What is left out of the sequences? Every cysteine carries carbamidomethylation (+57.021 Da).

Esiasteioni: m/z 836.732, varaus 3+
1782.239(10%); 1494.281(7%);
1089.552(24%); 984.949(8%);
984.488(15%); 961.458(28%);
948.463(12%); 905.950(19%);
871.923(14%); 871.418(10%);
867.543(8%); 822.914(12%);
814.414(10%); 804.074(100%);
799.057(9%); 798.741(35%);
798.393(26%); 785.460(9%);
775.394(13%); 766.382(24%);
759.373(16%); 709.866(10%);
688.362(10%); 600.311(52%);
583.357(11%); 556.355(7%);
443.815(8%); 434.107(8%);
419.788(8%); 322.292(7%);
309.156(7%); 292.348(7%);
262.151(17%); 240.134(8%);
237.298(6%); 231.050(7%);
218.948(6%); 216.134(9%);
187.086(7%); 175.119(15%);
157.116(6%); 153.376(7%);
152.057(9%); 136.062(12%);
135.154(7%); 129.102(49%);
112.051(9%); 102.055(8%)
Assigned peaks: none made
Top candidate: no confident match
Neutral mass: 2507.174 Da

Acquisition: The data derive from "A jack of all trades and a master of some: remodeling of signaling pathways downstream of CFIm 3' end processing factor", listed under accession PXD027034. Taxonomy: Homo sapiens. The data come from Q Exactive HF.